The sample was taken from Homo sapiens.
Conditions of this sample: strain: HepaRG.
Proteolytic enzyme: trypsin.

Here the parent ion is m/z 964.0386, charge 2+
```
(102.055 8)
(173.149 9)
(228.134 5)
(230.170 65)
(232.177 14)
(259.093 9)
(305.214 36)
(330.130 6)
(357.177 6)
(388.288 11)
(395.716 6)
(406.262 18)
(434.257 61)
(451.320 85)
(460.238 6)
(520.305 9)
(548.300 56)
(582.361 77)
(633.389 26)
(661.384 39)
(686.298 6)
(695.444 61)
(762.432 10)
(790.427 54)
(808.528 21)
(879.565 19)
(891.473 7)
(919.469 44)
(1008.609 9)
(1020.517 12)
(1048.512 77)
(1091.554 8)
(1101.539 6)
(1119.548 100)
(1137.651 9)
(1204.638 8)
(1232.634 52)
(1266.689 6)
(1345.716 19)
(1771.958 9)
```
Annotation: y1 (451.320) | y2 (582.361) | y3 (695.444) | y4 (808.528) | y5 (879.565) | y6 (1008.609) | y7 (1137.651) | y8 (1266.689) | b1 (434.257) | b2 (548.300) | b3 (661.384) | b4 (790.427) | b5 (919.469) | b6 (1048.512) | b7 (1119.548) | b8 (1232.634) | b9 (1345.716) | b7-H2O (1101.539) | a1 (406.262) | a2 (520.305) | a3 (633.389) | a4 (762.432) | a5 (891.473) | a6 (1020.517) | a7 (1091.554) | a8 (1204.638) | int(NL) (228.134) | int(EE) (259.093) | int(EEA) (330.130) | int(NLE) (357.177) | imm(E) (102.055) | tag ion (305.214)
Top hit: (tmtpro)-ENLEEEAIIMK(tmtpro)
Est. probability: 99%
Could also be: n/a
Modifications: a TMTpro tag on the N-terminus and a TMTpro tag on K11; Theoretical neutral mass: 1926.0629 Da; Precursor error: -0.1 ppm; Share of listed intensity explained: 88%; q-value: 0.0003; Species: Homo sapiens; Precursor neutral mass: 1926.063 Da